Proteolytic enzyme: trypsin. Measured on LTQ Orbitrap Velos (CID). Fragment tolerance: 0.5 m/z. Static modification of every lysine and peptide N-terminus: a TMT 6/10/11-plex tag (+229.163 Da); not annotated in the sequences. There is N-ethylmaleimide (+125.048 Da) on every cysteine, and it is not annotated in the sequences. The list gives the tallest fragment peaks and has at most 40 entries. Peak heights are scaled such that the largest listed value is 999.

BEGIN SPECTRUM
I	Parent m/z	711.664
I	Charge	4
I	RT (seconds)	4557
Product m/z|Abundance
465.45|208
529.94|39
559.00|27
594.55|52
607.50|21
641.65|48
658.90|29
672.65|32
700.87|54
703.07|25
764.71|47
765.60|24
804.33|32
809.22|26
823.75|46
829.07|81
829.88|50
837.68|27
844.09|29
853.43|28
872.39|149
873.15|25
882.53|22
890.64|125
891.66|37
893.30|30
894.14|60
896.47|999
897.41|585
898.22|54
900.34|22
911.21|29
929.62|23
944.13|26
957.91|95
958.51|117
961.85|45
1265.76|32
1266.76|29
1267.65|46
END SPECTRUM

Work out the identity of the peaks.
y4++ (465.45), y5++ (529.94), y6++ (594.55), y7++ (658.90), b8++ (764.71), b9++ (829.07), y8++ (837.68), y9++ (911.21), y4 (929.62), b11++ (957.91), y10++ (961.85)

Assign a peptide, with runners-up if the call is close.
{"GFCFITFKEEEPVKK": "near certain, 99%"}

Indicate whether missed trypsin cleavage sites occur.
2 altogether: after K8 and K14.

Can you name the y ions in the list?
y4, y5, y6, y7, y8, y9 and y10.

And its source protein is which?
Heterogeneous nuclear ribonucleoprotein D0 (Hnrnpd, Q60668), residues 224 to 238.

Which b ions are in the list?
b8, b9 and b11.